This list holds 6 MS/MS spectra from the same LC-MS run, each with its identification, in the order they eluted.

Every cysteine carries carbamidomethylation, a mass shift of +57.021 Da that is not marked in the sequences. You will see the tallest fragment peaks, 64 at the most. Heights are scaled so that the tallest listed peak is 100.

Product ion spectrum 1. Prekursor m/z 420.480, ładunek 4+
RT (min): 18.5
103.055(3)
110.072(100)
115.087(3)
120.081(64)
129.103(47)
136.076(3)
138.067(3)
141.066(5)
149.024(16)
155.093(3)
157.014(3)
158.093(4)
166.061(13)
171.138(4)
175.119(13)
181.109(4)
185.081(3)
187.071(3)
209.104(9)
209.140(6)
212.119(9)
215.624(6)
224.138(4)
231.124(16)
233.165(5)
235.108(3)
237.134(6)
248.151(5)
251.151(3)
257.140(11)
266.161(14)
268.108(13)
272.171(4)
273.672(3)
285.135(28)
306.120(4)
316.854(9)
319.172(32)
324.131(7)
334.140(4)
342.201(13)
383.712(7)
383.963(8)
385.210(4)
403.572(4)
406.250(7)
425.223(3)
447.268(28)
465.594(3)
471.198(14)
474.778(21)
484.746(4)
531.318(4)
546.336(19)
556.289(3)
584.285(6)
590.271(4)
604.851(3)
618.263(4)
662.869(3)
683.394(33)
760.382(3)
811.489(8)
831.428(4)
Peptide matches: {"FHADFIHKHVKGSR": "99%"}
Formula: C77H115N25O18 | Cleavages seen: 11 of 13
Peaks accounted for: 175.119 -> y(1) | 319.172 -> y(3) | 447.268 -> y(4) | 224.138 -> y(4) 2+ | 546.336 -> y(5) | 273.672 -> y(5) 2+ | 683.394 -> y(6) | 342.201 -> y(6) 2+ | 811.489 -> y(7) | 406.250 -> y(7) 2+ | 474.778 -> y(8) 2+ | 316.854 -> y(8) 3+ | 531.318 -> y(9) 2+ | 604.851 -> y(10) 2+ | 403.572 -> y(10) 3+ | 465.594 -> y(12) 3+ | 383.712 -> y(13) 4+ | 285.135 -> b(2) | 471.198 -> b(4) | 618.263 -> b(5) | 158.093 -> y(1)-NH3 | 215.624 -> y(4)-NH3 2+ | 257.140 -> a(2) | 590.271 -> a(5) | 181.109 -> internal HA-CO | 187.071 -> internal AD | 209.104 -> internal HA | 209.140 -> internal HV-CO | 237.134 -> internal HV | 251.151 -> internal IH | 266.161 -> internal HK | 324.131 -> internal HAD | 334.140 -> internal ADF | 110.072 -> H immonium | 120.081 -> F immonium | 383.963 -> y(13) 4+ iso1

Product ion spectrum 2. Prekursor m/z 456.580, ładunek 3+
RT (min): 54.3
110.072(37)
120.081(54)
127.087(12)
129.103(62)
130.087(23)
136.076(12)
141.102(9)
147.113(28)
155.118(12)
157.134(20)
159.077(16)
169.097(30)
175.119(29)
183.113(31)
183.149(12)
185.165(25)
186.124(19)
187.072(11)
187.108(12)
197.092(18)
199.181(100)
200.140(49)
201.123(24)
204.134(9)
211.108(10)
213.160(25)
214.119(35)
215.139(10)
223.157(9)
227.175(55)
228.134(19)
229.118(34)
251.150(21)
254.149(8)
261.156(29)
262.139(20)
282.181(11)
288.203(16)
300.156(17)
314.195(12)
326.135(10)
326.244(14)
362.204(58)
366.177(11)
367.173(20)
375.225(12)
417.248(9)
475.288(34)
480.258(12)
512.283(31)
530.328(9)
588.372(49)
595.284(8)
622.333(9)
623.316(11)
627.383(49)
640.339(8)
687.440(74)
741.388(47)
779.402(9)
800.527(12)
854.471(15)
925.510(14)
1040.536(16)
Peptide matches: {"VNLDALTQHLDK at M+1": "90%"}
Formula: C59H99N17O20 | Cleavages seen: 10 of 11
Peaks accounted for: 147.113 -> y(1) | 262.139 -> y(2) | 375.225 -> y(3) | 512.283 -> y(4) | 640.339 -> y(5) | 741.388 -> y(6) | 854.471 -> y(7) | 925.510 -> y(8) | 1040.536 -> y(9) | 214.119 -> b(2) | 129.103 -> y(1)-H2O | 130.087 -> y(1)-NH3 | 622.333 -> y(5)-H2O | 623.316 -> y(5)-NH3 | 197.092 -> b(2)-NH3 | 186.124 -> a(2) | 300.156 -> internal LDA | 366.177 -> internal HLD | 367.173 -> internal TQH | 480.258 -> internal LTQH | 110.072 -> H immonium

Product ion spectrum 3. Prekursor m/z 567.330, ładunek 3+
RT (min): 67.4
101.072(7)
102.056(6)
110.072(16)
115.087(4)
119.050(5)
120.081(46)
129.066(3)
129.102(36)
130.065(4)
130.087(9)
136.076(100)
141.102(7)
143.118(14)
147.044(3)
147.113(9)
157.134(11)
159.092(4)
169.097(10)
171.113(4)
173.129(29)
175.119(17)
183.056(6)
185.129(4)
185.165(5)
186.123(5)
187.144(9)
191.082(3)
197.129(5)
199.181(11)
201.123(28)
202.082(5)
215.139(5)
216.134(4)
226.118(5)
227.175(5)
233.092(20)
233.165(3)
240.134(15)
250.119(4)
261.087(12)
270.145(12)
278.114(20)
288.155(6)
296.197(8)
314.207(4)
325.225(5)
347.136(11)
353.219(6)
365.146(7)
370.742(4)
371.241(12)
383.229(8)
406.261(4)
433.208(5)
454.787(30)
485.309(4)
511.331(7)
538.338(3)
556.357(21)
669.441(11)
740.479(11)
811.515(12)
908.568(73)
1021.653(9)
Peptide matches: {"YNSLSILPAALGKPVR at M+1": "90%"}
Formula: C78H131N21O21 | Cleavages seen: 10 of 15
Peaks accounted for: 175.119 -> y(1) | 371.241 -> y(3) | 186.123 -> y(3) 2+ | 556.357 -> y(5) | 669.441 -> y(6) | 740.479 -> y(7) | 370.742 -> y(7) 2+ | 811.515 -> y(8) | 406.261 -> y(8) 2+ | 908.568 -> y(9) | 454.787 -> y(9) 2+ | 1021.653 -> y(10) | 511.331 -> y(10) 2+ | 278.114 -> b(2) | 365.146 -> b(3) | 261.087 -> b(2)-NH3 | 347.136 -> b(3)-H2O | 250.119 -> a(2) | 141.102 -> internal PA-CO | 143.118 -> internal LG-CO | 157.134 -> internal AL-CO | 169.097 -> internal PA | 171.113 -> internal LG | 173.129 -> internal SL-CO | 185.129 -> internal AL | 197.129 -> internal PV | 199.181 -> internal IL-CO | 201.123 -> internal SL | 202.082 -> internal NS | 227.175 -> internal IL | 240.134 -> internal PAA | 270.145 -> internal SLS-H2O | 288.155 -> internal SLS | 296.197 -> internal LSI-H2O | 314.207 -> internal LSI | 325.225 -> internal KPV | 353.219 -> internal LPAA | 538.338 -> internal PAALGK | 136.076 -> Y immonium

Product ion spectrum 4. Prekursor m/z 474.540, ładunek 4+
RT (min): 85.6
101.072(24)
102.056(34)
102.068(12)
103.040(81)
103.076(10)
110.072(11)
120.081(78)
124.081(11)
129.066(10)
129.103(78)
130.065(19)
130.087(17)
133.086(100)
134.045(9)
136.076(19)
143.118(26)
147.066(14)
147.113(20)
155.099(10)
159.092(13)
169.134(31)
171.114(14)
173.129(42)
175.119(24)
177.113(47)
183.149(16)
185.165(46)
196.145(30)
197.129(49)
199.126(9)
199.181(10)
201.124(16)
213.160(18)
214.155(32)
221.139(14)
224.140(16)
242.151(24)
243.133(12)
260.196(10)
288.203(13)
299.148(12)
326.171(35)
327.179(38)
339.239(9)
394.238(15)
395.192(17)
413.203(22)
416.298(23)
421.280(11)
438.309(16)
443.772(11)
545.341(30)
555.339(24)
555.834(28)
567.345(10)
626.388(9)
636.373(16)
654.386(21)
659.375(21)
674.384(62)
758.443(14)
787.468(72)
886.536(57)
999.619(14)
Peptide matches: {"KLPVESIQIVLEELRK at M+1": "90%"}
Formula: C86H152N22O25 | Cleavages seen: 11 of 15
Peaks accounted for: 147.113 -> y(1) | 416.298 -> y(3) | 545.341 -> y(4) | 674.384 -> y(5) | 787.468 -> y(6) | 394.238 -> y(6) 2+ | 886.536 -> y(7) | 443.772 -> y(7) 2+ | 999.619 -> y(8) | 339.239 -> b(3) | 438.309 -> b(4) | 567.345 -> b(5) | 654.386 -> b(6) | 129.103 -> y(1)-H2O | 130.087 -> y(1)-NH3 | 555.339 -> y(9)-H2O 2+ | 555.834 -> y(9)-NH3 2+ | 421.280 -> b(4)-NH3 | 636.373 -> b(6)-H2O | 626.388 -> a(6) | 326.171 -> internal PVE | 413.203 -> internal PVES | 101.072 -> Q immonium | 102.056 -> E immonium

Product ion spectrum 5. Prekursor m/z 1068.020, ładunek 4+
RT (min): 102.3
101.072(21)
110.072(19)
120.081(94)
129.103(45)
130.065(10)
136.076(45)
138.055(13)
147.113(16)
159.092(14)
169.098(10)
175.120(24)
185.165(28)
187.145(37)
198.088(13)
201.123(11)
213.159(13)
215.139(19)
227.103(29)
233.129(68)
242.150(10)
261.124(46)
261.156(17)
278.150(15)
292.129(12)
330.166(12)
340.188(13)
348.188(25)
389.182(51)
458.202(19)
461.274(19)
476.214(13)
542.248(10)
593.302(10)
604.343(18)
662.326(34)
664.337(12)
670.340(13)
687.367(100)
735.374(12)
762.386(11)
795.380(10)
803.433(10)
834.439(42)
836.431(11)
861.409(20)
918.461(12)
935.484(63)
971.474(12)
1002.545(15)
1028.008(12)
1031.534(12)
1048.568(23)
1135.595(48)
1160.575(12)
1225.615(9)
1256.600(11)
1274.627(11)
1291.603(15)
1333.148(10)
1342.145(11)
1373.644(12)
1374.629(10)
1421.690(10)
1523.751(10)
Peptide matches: {"TLDAM(+15.99)AFNKFNVLHWHIVDDQSFPYQSITFPELSNK": "90%"}
Formula: C197H286N48O57S | Cleavages seen: 16 of 35
Peaks accounted for: 147.113 -> y(1) | 261.156 -> y(2) | 348.188 -> y(3) | 461.274 -> y(4) | 687.367 -> y(6) | 834.439 -> y(7) | 935.484 -> y(8) | 1048.568 -> y(9) | 1135.595 -> y(10) | 1523.751 -> y(13) | 762.386 -> y(13) 2+ | 215.139 -> b(2) | 330.166 -> b(3) | 971.474 -> b(16) 2+ | 1028.008 -> b(17) 2+ | 795.380 -> b(20) 3+ | 1256.600 -> b(21) 2+ | 1373.644 -> b(23) 2+ | 129.103 -> y(1)-H2O | 670.340 -> y(6)-NH3 | 918.461 -> y(8)-NH3 | 1031.534 -> y(9)-NH3 | 1291.603 -> b(22)-NH3 2+ | 187.145 -> a(2) | 185.165 -> internal VL-CO | 201.123 -> internal SI | 213.159 -> internal VL | 227.103 -> internal PE | 233.129 -> internal PY-CO | 261.124 -> internal PY | 292.129 -> internal YQ | 340.188 -> internal PEL | 389.182 -> internal PYQ | 476.214 -> internal PYQS | 101.072 -> Q immonium | 110.072 -> H immonium | 120.081 -> F immonium | 136.076 -> Y immonium | 159.092 -> W immonium

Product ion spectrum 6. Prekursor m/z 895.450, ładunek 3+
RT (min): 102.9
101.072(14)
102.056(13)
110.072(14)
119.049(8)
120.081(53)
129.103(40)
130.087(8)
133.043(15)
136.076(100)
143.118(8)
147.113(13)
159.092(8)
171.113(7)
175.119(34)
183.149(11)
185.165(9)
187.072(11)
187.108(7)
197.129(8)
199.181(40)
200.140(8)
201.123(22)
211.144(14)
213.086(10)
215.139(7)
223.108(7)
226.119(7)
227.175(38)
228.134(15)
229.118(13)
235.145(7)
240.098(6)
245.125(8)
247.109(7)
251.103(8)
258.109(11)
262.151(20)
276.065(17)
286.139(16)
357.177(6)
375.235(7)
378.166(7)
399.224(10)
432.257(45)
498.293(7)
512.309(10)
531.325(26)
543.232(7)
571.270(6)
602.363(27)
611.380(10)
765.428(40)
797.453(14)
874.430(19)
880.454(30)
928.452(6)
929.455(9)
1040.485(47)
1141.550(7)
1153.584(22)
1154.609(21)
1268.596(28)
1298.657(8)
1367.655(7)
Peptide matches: {"ILVEGVGEVQEYVDICDYAVGLSR at M+1": "90%"}
Formula: C118H187N29O40S | Cleavages seen: 14 of 23
Peaks accounted for: 175.119 -> y(1) | 262.151 -> y(2) | 375.235 -> y(3) | 432.257 -> y(4) | 531.325 -> y(5) | 602.363 -> y(6) | 765.428 -> y(7) | 880.454 -> y(8) | 1040.485 -> y(9) | 1268.596 -> y(11) | 1367.655 -> y(12) | 227.175 -> b(2) | 512.309 -> b(5) | 611.380 -> b(6) | 245.125 -> y(2)-NH3 | 1298.657 -> b(12)-H2O | 199.181 -> a(2) | 143.118 -> internal AV-CO | 171.113 -> internal AV | 187.072 -> internal EG | 200.140 -> internal VQ-CO | 201.123 -> internal LS | 228.134 -> internal VQ | 229.118 -> internal VE | 240.098 -> internal QE-H2O | 258.109 -> internal QE | 276.065 -> internal CD | 286.139 -> internal VEG | 357.177 -> internal EVQ | 378.166 -> internal YVD | 399.224 -> internal LVEG | 101.072 -> Q immonium | 102.056 -> E immonium | 133.043 -> C(cam) immonium | 136.076 -> Y immonium

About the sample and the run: The sample under study is from Homo sapiens. Tissue biopsy cytosolic protein fraction, digested, label-free LC-MS/MS on Q Exactive. Recorded for this sample: material: breast tumor biopsy tissue; clinical group: breast adenocarcinoma. Cleavage enzyme: trypsin. Ions fragmented via HCD.